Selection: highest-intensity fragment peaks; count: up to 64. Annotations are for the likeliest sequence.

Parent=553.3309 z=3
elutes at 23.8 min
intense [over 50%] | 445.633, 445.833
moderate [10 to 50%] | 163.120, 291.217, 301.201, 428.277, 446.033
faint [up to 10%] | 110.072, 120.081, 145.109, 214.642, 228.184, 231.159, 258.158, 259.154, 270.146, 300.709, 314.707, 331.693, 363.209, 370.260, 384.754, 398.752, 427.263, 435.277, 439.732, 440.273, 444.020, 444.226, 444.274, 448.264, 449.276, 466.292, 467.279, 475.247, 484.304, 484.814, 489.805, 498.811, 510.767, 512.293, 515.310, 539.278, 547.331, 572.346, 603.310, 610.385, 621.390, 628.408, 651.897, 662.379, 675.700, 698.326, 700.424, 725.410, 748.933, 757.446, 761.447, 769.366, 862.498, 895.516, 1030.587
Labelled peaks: y(1) at 291.217, y(2) at 428.277, y(4) at 662.379, y(3) at 515.310, b(1) at 259.154, y(10)++ at 700.424, tag ion at 145.109, b(6)++ at 449.276, b(6)-H2O++ at 440.273, y(8) at 1030.587, b(7)++ at 498.811, b(3)++ at 314.707, y(2)++ at 214.642, Imm-H at 110.072, b(5)++ at 398.752, b(3) at 628.408, y(3)++ at 258.158, precursor-H2O+++ at 547.331, y(4)++ at 331.693, y(5) at 761.447, y(9)++ at 651.897, b(7)-H2O++ at 489.805, a(1) at 231.159, Imm-F at 120.081, y(6) at 862.498, b(8)++ at 572.346, internal PAT at 270.146
Putative peptide: (itraq4)-NPK(itraq4)PATVFSHK(itraq4) (prob. 0.99)
Modified residues: an iTRAQ 4-plex tag on the N-terminus, an iTRAQ 4-plex tag on K3 and an iTRAQ 4-plex tag on K11; Molecular formula: C68[13C]9H124N19[15N]3O18; Calculated mass: 1656.9677 Da; Precursor mass error: +1.9 ppm; Share of listed intensity explained: 31%; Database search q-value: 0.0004; Protein's organism: Homo sapiens; Order taken from the database: P4-A5

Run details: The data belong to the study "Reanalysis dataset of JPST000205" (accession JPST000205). Organism(s): Homo sapiens. The digesting enzyme was trypsin. Acquisition instrument: LTQ Orbitrap Velos.